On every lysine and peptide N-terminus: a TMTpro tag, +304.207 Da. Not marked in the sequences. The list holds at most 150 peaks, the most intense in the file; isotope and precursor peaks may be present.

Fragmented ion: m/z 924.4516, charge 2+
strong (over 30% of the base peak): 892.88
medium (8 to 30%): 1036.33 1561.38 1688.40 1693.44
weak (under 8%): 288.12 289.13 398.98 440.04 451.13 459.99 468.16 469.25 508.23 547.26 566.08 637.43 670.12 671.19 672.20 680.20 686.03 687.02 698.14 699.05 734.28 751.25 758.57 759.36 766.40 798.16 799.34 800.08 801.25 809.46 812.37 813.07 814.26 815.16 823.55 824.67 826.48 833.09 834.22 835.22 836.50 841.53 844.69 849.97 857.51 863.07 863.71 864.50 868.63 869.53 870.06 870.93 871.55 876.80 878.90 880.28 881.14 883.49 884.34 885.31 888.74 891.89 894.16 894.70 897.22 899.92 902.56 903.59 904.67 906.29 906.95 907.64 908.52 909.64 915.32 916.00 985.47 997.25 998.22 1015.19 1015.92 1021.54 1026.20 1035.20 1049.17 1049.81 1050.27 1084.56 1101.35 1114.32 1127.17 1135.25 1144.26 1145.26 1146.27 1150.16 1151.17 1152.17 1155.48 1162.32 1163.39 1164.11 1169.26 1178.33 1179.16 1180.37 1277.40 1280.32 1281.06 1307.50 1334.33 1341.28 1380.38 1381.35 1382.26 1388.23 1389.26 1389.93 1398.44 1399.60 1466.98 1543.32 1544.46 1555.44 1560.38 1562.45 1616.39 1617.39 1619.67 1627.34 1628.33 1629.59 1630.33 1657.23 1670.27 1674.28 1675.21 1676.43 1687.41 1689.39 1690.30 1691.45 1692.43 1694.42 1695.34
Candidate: YTEDTTFPEGDLR, highly likely
Modified residues: only the fixed ones; Elemental formula: C75[13C]7H123N17[15N]2O29; Monoisotopic mass: 1846.8910 Da; Error: -1.3 ppm; Bonds covered: 4 of 12; Order not shown by the fragments: T2-D4, T5-F7, P8-D11, L12-R13
Ion assignments: y2+ (288.12), b1+ (468.16), b1+ 13C (469.25), y6+ (686.03), b4+ (813.07), y9+ (1035.20), b7+ (1162.32), b11+ (1560.38)

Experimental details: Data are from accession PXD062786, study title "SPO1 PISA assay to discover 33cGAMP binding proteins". Sample: Bacillus phage SPO1. Sample details: material: phage-infected cell lysate; extract: soluble protein after heat treatment (PISA); multiplexed conditions: buffer control, 3′3′-cGAMP 200 µM, 3′3′-cGG 200 µM; heat gradient 48–58 °C. Protein digestion was performed with trypsin. Spectra were recorded on Orbitrap Eclipse using CID fragmentation. Low-resolution MS/MS; allow 0.5 m/z on fragment masses.